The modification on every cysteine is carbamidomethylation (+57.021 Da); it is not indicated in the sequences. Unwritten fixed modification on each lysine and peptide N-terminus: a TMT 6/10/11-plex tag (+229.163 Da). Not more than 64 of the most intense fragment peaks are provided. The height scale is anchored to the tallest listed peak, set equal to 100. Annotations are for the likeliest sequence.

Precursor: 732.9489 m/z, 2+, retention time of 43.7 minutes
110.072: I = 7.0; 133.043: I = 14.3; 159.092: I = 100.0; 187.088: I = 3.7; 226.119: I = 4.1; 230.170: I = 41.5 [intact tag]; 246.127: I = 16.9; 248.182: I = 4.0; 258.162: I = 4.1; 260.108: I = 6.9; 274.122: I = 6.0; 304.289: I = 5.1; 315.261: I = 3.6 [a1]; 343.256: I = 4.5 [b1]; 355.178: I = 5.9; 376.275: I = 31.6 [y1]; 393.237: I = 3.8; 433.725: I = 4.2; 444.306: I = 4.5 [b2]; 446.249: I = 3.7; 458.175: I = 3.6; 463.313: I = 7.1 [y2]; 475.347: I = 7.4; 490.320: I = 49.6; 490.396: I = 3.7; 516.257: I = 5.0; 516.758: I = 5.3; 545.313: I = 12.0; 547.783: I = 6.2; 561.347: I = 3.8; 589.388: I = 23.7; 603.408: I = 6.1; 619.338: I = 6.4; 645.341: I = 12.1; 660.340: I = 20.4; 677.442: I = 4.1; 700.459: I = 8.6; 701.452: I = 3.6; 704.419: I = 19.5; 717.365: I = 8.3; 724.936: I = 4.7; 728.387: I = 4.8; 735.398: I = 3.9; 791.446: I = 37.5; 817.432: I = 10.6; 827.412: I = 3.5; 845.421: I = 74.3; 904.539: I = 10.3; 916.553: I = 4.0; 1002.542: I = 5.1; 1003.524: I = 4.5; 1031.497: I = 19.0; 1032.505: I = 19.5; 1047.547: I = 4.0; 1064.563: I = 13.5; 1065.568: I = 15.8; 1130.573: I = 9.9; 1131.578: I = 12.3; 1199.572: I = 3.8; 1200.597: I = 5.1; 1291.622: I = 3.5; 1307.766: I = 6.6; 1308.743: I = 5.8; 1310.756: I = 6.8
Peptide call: LTMLNTVSK
Conf.: 60%
Also possible: FLLPSQSSK, 5%

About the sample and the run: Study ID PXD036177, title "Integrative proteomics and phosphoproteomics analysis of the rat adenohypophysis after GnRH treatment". The sample under study is from Rattus norvegicus. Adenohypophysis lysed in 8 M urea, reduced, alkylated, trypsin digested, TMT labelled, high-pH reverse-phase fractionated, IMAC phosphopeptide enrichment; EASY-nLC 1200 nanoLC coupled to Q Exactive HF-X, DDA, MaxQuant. Conditions of this sample: material: adenohypophysis; multiplexed conditions: negative control and GnRH (gonadorelin) treated. Enzyme: trypsin. Note that fragmentation was by HCD.